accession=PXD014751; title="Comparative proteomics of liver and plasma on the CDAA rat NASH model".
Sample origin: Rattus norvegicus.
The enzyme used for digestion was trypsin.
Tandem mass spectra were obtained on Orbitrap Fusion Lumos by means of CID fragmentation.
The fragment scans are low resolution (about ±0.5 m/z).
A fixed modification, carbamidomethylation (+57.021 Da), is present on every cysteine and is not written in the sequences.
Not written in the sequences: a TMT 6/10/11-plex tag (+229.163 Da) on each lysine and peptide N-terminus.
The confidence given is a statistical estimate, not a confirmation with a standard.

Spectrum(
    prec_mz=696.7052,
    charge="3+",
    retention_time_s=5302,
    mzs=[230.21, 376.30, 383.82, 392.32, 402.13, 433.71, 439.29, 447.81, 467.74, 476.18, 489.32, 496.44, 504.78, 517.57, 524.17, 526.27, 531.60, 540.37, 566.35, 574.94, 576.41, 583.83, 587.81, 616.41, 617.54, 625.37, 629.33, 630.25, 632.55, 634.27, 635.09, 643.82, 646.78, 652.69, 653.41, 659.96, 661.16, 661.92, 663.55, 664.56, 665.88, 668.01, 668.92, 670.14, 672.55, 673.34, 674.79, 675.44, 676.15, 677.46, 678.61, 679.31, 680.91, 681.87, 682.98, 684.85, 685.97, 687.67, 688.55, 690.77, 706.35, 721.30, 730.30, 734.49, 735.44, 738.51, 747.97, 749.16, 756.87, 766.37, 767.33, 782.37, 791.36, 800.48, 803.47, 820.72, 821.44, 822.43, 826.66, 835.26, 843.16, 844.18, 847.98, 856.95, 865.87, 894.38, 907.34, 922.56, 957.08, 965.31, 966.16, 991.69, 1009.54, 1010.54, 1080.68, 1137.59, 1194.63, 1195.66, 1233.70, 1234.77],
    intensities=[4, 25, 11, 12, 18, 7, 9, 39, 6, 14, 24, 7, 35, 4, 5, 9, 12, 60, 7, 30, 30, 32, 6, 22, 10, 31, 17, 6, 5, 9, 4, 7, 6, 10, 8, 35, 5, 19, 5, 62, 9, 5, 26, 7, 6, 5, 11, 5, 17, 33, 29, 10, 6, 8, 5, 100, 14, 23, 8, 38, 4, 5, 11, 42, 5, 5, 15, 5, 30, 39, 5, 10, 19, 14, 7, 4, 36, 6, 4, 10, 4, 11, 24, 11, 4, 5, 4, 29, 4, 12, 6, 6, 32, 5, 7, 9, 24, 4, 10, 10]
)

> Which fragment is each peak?
y1 376.30
y2 489.32
y3 576.41
y4 677.46
y5 734.49
y6 821.44
y7 922.56
y8 1009.54
y9 1080.68
y10 1137.59
y11 1194.63
y12++ 661.92
y13++ 730.30
y15++ 844.18
b2 402.13
b4 629.33
b5 766.37
b5++ 383.82
b6 894.38
b6++ 447.81
b7++ 476.18
b8++ 504.78
b9++ 540.37
b10++ 583.83
b11++ 634.27
b13++ 706.35
b14++ 756.87
b15++ 800.48
b16++ 856.95
y6-H2O 803.47
b10-H2O++ 574.94
b11-H2O++ 625.37
b12-H2O++ 668.92
b14-H2O++ 747.97
b15-H2O++ 791.36
b16-H2O++ 847.98
precursor-H2O+++ 690.77
b4 13C 630.25
y5 13C 735.44
b5 13C 767.33
y6 13C 822.43
y8 13C 1010.54
y11 13C 1195.66

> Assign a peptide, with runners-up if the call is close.
1) GDLNHQGGASTSGTSLK: 99%

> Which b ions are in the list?
b2, b4, b5, b6, b7, b8, b9, b10, b11, b13, b14, b15 and b16.

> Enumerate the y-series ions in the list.
y1, y2, y3, y4, y5, y6, y7, y8, y9, y10, y11, y12, y13 and y15.

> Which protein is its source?
Tether containing UBX domain for GLUT4 (Aspscr1, A6HLH6), residues 219 to 235.